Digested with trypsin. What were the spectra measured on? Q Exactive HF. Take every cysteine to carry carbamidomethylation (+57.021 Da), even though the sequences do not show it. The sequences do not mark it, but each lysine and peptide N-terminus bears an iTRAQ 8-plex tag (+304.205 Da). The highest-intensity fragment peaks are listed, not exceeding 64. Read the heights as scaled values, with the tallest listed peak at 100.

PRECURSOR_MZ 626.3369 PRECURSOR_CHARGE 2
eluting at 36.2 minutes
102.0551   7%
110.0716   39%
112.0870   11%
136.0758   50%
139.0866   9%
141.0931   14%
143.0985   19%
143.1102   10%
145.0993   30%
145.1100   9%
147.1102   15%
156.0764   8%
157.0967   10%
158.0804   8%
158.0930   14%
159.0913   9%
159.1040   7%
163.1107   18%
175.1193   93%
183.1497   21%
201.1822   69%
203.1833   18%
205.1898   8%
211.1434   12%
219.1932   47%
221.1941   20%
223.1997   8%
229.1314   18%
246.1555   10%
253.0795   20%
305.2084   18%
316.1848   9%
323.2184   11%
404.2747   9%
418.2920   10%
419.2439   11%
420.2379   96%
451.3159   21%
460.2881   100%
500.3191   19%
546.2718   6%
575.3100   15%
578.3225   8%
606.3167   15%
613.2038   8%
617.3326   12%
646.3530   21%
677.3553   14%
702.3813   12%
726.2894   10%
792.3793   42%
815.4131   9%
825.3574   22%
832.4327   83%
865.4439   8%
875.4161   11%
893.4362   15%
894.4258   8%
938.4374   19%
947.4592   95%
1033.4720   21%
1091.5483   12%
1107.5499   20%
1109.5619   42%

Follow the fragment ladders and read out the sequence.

The precursor has m/z 626.3369 and charge 2+, which gives a neutral mass of 1250.659 Da.

y ladder, read from the C-terminal end, beginning with water plus a proton (19.018):
y1 175.1193: +156.1015 = R
y2 246.1555: +71.0362 = A
y4 460.2881: +214.1326 = a gap consistent with L/I + T
y5 575.3100: +115.0219 = D
y6 646.3530: +71.0430 = A
y7 832.4327: +186.0797 = W
End of the y ladder to MH+: 419.23 = D with the terminal +304.21

Starting from a proton (1.007), the b series reads from the N-terminus:
b1 420.2379: +419.2306 = D with the terminal +304.21
b2 606.3167: +186.0788 = W
b3 677.3553: +71.0386 = A
b4 792.3793: +115.0240 = D
b5 893.4362: +101.0569 = T
What is left from the last b ion to MH+ less water: 340.22 = an unread stretch

Joining the ladders at b 893.4362 and y 246.1555: 113.08 = L/I

Match: DWADTIAR, calculated mass 1250.656 Da. The masses do not tell L from I, so that choice is not read from the ladders.

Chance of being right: 0.99
Peak assignments: y1 = 175.1193; y2 = 246.1555; y4 = 460.2881; y5 = 575.3100; y6 = 646.3530; y7 = 832.4327; b1 = 420.2379; b2 = 606.3167; b3 = 677.3553; b4 = 792.3793; b5 = 893.4362; y1-NH3 = 158.0930; y2-NH3 = 229.1314; y7-NH3 = 815.4131; b5-H2O = 875.4161; a2 = 578.3225; precursor-H2O++ = 617.3326; imm(R-NH3) = 112.0870; imm(W) = 159.0913